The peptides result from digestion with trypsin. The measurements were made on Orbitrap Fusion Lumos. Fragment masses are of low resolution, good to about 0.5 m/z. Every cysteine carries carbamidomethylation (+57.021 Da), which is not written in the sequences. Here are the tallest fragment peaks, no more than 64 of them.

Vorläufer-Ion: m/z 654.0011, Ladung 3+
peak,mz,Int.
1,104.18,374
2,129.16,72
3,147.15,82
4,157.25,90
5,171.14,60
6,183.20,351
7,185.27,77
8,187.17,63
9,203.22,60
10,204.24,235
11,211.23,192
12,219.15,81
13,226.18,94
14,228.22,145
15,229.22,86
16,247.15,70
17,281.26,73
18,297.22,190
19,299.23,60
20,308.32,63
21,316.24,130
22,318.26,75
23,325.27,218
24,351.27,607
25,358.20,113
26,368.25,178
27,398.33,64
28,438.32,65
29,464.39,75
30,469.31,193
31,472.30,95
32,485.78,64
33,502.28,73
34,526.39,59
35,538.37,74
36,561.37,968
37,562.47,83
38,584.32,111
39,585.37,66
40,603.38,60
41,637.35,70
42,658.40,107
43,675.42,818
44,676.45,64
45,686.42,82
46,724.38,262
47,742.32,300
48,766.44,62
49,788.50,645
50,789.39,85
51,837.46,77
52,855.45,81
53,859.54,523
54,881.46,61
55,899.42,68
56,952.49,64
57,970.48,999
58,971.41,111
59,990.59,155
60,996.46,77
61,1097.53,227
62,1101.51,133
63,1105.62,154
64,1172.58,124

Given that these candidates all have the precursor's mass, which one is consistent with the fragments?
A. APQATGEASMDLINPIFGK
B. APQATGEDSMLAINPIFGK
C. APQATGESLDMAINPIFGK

Pick C, APQATGESLDMAINPIFGK. b and y ions that find a matching peak: 13 for A, 15 for B and 20 for C.

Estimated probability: 0.98
Fragment ions: 147.15 = y1 | 204.24 = y2 | 351.27 = y3 | 464.39 = y4 | 561.37 = y5 | 281.26 = y5^2 | 675.42 = y6 | 788.50 = y7 | 859.54 = y8 | 990.59 = y9 | 1105.62 = y10 | 297.22 = b3 | 368.25 = b4 | 469.31 = b5 | 526.39 = b6 | 742.32 = b8 | 855.45 = b9 | 970.48 = b10 | 485.78 = b10^2 | 1101.51 = b11 | 1172.58 = b12 | 129.16 = y1-H2O | 187.17 = y2-NH3 | 658.40 = y6-NH3 | 637.35 = b7-H2O | 724.38 = b8-H2O | 837.46 = b9-H2O | 952.49 = b10-H2O | 104.18 = immonium M | 562.47 = y5 M+1 | 676.45 = y6 M+1 | 789.39 = y7 M+1 | 971.41 = b10 M+1